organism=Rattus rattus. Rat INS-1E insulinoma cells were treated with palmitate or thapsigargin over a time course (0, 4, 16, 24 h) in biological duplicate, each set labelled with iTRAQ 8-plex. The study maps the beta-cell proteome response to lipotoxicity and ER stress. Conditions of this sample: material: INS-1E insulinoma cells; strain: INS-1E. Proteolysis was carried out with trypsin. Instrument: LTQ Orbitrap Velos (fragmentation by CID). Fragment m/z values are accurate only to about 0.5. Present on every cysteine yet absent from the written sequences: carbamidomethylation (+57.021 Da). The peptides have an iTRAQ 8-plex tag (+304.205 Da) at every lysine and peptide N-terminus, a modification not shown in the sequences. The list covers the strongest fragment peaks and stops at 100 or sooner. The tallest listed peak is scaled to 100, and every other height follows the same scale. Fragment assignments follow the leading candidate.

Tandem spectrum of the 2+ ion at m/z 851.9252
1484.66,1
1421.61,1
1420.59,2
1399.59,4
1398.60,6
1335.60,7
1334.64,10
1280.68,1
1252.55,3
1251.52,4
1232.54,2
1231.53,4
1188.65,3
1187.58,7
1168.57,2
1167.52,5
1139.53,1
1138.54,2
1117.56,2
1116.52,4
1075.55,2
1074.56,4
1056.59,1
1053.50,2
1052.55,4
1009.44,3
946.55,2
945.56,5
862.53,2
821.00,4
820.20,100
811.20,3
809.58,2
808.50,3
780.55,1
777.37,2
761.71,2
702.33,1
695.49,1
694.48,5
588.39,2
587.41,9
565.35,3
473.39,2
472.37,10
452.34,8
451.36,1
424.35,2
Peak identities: {"y4": 472.37, "y5 +D": 587.41, "y8 +M[Oxidation]CD": 1009.44, "y9 +E": 1138.54, "y10 +L": 1251.52, "b1 +F": 452.34, "b2 +L": 565.35, "b3 +E": 694.48, "b6 +M[Oxidation]CD": 1116.52, "b7 +D": 1231.53, "a1": 424.35, "y4 13C": 473.39, "y5 13C": 588.39, "b3 13C": 695.49, "b6 13C": 1117.56, "y9 13C": 1139.53, "b7 13C": 1232.54, "y10 13C": 1252.55}
Peptide: FLEM[Oxidation]CDDLLAR
Est. probability: 99%
PTMs: oxidation on M4
Formula: C66[13C]7H119N18[15N]O23S2
Theoretical neutral mass: 1701.8373 Da
Share of listed intensity explained: 26%
Bonds covered: 5 of 10
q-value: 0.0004
Protein: Heat shock 70 kDa protein 4 (Hspa4, O88600)
Protein positions: 306-316
Order taken from the database: M4-D6, L8-R11